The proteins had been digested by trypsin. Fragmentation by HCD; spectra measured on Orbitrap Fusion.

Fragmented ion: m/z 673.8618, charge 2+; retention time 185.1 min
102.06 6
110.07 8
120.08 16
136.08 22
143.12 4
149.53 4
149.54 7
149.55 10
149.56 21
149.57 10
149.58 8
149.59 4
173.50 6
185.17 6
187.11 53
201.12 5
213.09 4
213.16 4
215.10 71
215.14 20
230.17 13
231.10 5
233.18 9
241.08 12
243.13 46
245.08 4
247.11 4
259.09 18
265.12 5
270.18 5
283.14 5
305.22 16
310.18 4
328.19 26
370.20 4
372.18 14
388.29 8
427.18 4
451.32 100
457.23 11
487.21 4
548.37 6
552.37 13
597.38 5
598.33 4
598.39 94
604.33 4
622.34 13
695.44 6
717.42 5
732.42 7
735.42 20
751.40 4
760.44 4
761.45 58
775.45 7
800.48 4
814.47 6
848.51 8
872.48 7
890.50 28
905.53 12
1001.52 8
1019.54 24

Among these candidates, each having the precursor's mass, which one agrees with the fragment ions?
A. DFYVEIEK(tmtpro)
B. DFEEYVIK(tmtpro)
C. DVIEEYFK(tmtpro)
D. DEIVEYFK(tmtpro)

C
The b and y ions that match come to 1 for A, 1 for B, 8 for C and 6 for D.

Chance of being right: 99%
What each peak is:
m/z 102.06: immonium E
m/z 120.08: immonium F
m/z 136.08: immonium Y
m/z 185.17: VI-CO internal
m/z 187.11: a2
m/z 213.16: VI internal
m/z 215.10: b2
m/z 215.14: IE-CO internal
m/z 231.10: EE-CO internal
m/z 241.08: EE-H2O internal
m/z 243.13: IE internal
m/z 259.09: EE internal
m/z 305.22: tag ion
m/z 310.18: b3-H2O
m/z 328.19: b3
m/z 372.18: IEE internal
m/z 451.32: y1
m/z 457.23: b4
m/z 598.39: y2
m/z 761.45: y3
m/z 872.48: y4-H2O
m/z 890.50: y4
m/z 1001.52: y5-H2O
m/z 1019.54: y5